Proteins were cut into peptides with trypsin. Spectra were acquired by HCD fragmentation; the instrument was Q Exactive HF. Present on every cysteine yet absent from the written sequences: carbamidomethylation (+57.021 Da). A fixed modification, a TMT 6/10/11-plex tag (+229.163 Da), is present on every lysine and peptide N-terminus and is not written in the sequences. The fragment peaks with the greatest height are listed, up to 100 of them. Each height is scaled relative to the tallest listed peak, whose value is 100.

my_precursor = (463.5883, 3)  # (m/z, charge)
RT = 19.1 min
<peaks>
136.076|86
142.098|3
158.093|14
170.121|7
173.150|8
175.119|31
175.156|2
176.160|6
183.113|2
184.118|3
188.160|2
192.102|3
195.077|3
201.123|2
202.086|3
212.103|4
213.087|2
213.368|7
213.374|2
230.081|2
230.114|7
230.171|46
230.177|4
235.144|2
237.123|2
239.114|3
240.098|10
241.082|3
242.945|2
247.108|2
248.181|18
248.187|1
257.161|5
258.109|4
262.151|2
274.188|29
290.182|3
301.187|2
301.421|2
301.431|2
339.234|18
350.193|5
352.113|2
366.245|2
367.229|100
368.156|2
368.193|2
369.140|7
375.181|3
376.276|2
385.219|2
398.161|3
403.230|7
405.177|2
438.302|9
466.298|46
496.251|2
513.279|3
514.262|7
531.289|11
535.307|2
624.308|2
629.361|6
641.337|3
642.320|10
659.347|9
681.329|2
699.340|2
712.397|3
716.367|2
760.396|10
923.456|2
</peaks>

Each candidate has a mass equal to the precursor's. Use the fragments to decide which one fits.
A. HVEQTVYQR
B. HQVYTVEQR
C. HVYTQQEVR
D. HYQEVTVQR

Candidate C. Matches among the b and y ions: 5 for A, 4 for B, 11 for C and 3 for D.

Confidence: almost certain, 99%
Assigned peaks: [(136.076, "imm. Y"), (158.093, "y1-17"), (175.119, "y1"), (184.118, "b1(2+)"), (212.103, "int. TQ-18"), (230.114, "int. TQ"), (230.171, "cleaved tag"), (240.098, "int. QE-18"), (257.161, "y2-17"), (258.109, "int. QE"), (274.188, "y2"), (339.234, "a1"), (367.229, "b1"), (385.219, "y3-18"), (403.230, "y3"), (438.302, "a2"), (466.298, "b2"), (513.279, "y4-18"), (514.262, "y4-17"), (531.289, "y4"), (629.361, "b3"), (641.337, "y5-18"), (642.320, "y5-17"), (659.347, "y5"), (712.397, "b4-18"), (760.396, "y6"), (923.456, "y7")]